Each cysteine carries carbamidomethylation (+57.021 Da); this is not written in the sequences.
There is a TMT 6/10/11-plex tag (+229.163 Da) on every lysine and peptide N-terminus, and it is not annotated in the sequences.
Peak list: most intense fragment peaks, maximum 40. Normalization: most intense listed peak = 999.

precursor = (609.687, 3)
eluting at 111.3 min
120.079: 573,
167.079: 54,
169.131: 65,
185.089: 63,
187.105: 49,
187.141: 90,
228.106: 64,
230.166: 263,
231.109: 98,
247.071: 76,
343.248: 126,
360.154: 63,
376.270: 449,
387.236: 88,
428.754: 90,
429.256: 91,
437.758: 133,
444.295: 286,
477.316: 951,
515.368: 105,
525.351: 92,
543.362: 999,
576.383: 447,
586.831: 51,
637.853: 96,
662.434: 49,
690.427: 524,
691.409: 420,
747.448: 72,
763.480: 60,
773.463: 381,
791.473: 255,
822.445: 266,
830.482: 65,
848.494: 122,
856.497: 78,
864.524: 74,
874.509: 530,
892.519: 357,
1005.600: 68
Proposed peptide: LTVFTTLMDVTK - 0.99
Modifications: only the fixed ones
Monoisotopic mass: 1826.0629 Da
Matched intensity: 84%
Backbone bonds with an ion: 11 of 11
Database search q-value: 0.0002
Organism: Mus musculus
Precursor neutral mass: 1826.039 Da
Residues whose order the peaks leave open: none
Peak labels:
376.270 y(1)
477.316 y(2)
576.383 y(3)
691.409 y(4)
822.445 y(5)
343.248 b(1)
444.295 b(2)
543.362 b(3)
690.427 b(4)
791.473 b(5)
892.519 b(6)
1005.600 b(7)
525.351 b(3)-H2O
773.463 b(5)-H2O
874.509 b(6)-H2O
515.368 a(3)
662.434 a(4)
763.480 a(5)
864.524 a(6)
247.071 int. MD
360.154 int. LMD
120.079 immonium F
230.166 tag ion

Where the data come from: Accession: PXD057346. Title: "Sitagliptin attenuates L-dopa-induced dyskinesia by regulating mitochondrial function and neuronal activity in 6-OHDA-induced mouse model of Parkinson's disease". Source species: Mus musculus. The sample: run type: fraction series; material: striatum; mixed conditions: vehicle + L-dopa and sitagliptin + L-dopa; fraction: fraction 11. Proteolysis: trypsin. Instrument: Orbitrap Exploris 240 (fragmentation by HCD).